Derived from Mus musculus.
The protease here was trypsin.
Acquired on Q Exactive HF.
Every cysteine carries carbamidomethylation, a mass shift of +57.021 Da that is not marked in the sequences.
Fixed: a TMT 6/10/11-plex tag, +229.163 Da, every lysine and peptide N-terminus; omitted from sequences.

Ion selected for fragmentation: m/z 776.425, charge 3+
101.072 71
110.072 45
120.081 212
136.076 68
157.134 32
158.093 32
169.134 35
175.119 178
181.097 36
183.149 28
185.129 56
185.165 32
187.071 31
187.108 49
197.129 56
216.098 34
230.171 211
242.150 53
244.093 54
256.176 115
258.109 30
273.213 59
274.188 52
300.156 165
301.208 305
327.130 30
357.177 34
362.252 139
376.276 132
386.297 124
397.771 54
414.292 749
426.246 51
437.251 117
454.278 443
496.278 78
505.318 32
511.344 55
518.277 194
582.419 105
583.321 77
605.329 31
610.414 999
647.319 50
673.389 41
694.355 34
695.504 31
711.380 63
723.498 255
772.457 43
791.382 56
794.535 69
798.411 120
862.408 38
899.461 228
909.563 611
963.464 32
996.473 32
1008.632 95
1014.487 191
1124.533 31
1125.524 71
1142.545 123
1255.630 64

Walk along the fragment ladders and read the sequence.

For precursor m/z 776.425 and charge 3+: neutral mass 2326.253 Da.

y ions, from the C-terminus, starting at water plus a proton (19.018):
y1 175.119: +156.101 = R
y2 274.188: +99.069 = V
y4 518.277: +244.089 = tentatively D + E, or M(+15.99) + P, order unknown
y5 647.319: +129.042 = E
y7 862.408: +215.089 = tentatively N + T, or Q + S, order unknown
y8 963.464: +101.056 = T
From the end of the y ladder to the whole peptide (MH+): 1363.80 = a gap (residues unknown)

b series, N-terminal residue first, counted from a proton (1.007):
b1 301.208: +300.201 = A with the terminal +229.16
b2 414.292: +113.084 = L/I
b3 511.344: +97.052 = P
b4 610.414: +99.070 = V
b5 723.498: +113.084 = L/I
b6 794.535: +71.037 = A
b7 909.563: +115.028 = D
b8 1008.632: +99.069 = V

b 1008.632 plus y 963.464 differs from the neutral mass plus two protons by 356.17 = a gap (residues unknown)

These singly charged ions give only part of the sequence: ALPVLADV<gap 356.17>T<gap 215.089>E<gap 244.089>VR. I and L are not distinguished.

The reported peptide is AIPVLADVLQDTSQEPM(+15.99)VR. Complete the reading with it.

- LQD: calculated 356.170, observed 356.17
- SQ: calculated 215.091, observed 215.089
- PM(+15.99): calculated 244.088, observed 244.089
The peptide's calculated mass is 2326.241 Da.

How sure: near certain
Labelled peaks:
  175.119 y1
  274.188 y2
  518.277 y4
  647.319 y5
  862.408 y7
  963.464 y8
  301.208 b1
  414.292 b2
  511.344 b3
  610.414 b4
  723.498 b5
  794.535 b6
  909.563 b7
  1008.632 b8
  158.093 y1-NH3
  256.176 y2-H2O
  454.278 y4-CH4SO
  583.321 y5-CH4SO
  711.380 y6-CH4SO
  798.411 y7-CH4SO
  899.461 y8-CH4SO
  1014.487 y9-CH4SO
  1142.545 y10-CH4SO
  1255.630 y11-CH4SO
  273.213 a1
  386.297 a2
  582.419 a4
  695.504 a5
  157.134 internal LA-CO
  169.134 internal PV-CO
  185.129 internal LA
  187.071 internal AD
  197.129 internal PV
  216.098 internal SQ
  242.150 internal LQ
  244.093 internal QD
  258.109 internal QE
  300.156 internal LAD
  357.177 internal LQD
  496.278 internal PVLAD
  101.072 Imm-Q
  230.171 tag ion